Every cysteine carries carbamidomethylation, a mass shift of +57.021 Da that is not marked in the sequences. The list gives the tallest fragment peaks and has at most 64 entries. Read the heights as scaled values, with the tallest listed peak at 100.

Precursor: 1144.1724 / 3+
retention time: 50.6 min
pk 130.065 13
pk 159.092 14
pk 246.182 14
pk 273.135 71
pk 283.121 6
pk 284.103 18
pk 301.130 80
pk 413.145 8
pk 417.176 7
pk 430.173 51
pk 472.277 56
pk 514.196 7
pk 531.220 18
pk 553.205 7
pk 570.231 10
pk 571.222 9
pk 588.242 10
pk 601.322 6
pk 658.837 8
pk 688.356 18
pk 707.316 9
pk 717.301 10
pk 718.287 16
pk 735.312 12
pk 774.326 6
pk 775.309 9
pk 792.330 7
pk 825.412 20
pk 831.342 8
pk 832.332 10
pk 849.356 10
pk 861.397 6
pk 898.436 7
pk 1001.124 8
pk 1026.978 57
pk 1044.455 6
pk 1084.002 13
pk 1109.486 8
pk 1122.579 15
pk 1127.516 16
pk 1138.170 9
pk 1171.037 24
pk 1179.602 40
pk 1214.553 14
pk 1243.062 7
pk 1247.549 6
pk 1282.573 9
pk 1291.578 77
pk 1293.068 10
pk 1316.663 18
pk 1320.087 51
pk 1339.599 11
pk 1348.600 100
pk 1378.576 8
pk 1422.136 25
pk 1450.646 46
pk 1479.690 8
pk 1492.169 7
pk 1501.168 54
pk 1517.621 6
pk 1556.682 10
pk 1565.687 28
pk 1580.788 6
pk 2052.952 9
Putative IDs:
1. NWETGFGGPGSSSNPCSQTYHGPSIHSEPEVK (confidence 99%)
Matched intensity: 94% | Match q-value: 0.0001 | From protein: Carboxypeptidase A1 (cpa1, Q4VBJ2) | Residues: 255-286 | Observed mass: 3429.495 Da | Order not shown by the fragments: N1-W2, P15-C16, S17-Q18, T19-Y20, P23-I25, P29-E30, V31-K32
Fragment assignments:
immonium W: 159.092
y2: 246.182
a2: 273.135
b2-H2O: 283.121
b2-NH3: 284.103
b2: 301.130
b3-NH3: 413.145
int WET: 417.176
b3: 430.173
y4: 472.277
b4-NH3: 514.196
b4: 531.220
b5-H2O: 570.231
b5-NH3: 571.222
b5: 588.242
y5: 601.322
y12(2+): 658.837
y6: 688.356
a6: 707.316
b6-H2O: 717.301
b6-NH3: 718.287
b6: 735.312
b7-H2O: 774.326
b7-NH3: 775.309
b7: 792.330
y7: 825.412
b8-H2O: 831.342
b8-NH3: 832.332
b8: 849.356
y16(2+): 898.436
y29(3+): 1001.124
y18(2+): 1026.978
y19(2+): 1084.002
y10: 1122.579
y20(2+): 1127.516
precursor-H2O(3+): 1138.170
y21(2+): 1171.037
y11: 1179.602
y22(2+): 1214.553
y23(2+): 1243.062
y24-H2O(2+): 1282.573
y24(2+): 1291.578
y12: 1316.663
y25(2+): 1320.087
y26-H2O(2+): 1339.599
y26(2+): 1348.600
b14: 1378.576
y27(2+): 1422.136
y28(2+): 1450.646
y29-H2O(2+): 1492.169
y29(2+): 1501.168
y30-H2O(2+): 1556.682
y30(2+): 1565.687
y14: 1580.788
y18: 2052.952

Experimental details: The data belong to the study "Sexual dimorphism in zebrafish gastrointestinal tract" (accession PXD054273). Sample source (organism): Danio rerio. Sample details: material: gastrointestinal tract. Proteins were digested with trypsin. Spectra from Q Exactive HF, fragmentation method HCD.